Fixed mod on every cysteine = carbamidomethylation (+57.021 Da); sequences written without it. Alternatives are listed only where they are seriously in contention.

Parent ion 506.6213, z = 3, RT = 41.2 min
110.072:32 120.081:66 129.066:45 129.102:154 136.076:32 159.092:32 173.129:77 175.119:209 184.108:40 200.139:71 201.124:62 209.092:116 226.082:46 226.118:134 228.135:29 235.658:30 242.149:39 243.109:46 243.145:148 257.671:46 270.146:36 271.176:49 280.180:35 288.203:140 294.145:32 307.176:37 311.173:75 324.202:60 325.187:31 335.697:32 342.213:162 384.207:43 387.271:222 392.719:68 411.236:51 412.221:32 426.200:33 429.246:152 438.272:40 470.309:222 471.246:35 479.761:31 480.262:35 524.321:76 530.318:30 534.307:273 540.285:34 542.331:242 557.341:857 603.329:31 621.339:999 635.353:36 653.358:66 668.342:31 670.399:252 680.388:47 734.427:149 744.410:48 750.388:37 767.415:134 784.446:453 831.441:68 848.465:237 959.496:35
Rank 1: NKVSLQNLSM(+15.99)VLR
Reliability: 99%
Modifications: oxidation on M10
Monoisotopic mass: 1516.8395 Da
Precursor error: +1.7 ppm
Share of listed intensity explained: 73%
From protein: Tetratricopeptide repeat protein 5 (TTC5, Q8N0Z6)
Location: 135-147
Species: Homo sapiens
Stretches of unproven order: N1-K2
Ions assigned: 621.339 -> y5; 557.341 -> y5-CH4SO; 534.307 -> y4; 542.331 -> b5; 848.465 -> y7; 470.309 -> y4-CH4SO; 387.271 -> y3; 175.119 -> y1; 342.213 -> b3; 429.246 -> b4; 734.427 -> y6; 243.145 -> b2; 288.203 -> y2; 226.118 -> b2-NH3; 173.129 -> int. SL-CO; 524.321 -> b5-H2O; 311.173 -> y5 2+; 200.139 -> int. NL-CO; 831.441 -> y7-NH3; 392.719 -> b7 2+; 653.358 -> b6-NH3; 201.124 -> int. SL; 324.202 -> b3-H2O; 411.236 -> b4-H2O; 271.176 -> y2-NH3; 243.109 -> int. QN; 384.207 -> b7-NH3 2+; 242.149 -> int. LQ; 480.262 -> y8-H2O 2+ M+1; 959.496 -> y8-NH3; 412.221 -> b4-NH3; 335.697 -> b6 2+; 325.187 -> b3-NH3; 479.761 -> y8-H2O 2+; 603.329 -> y5-H2O; 228.135 -> int. NL

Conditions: Derived from Homo sapiens. The protein sample was treated with trypsin for digestion. Fragmentation was carried out by HCD.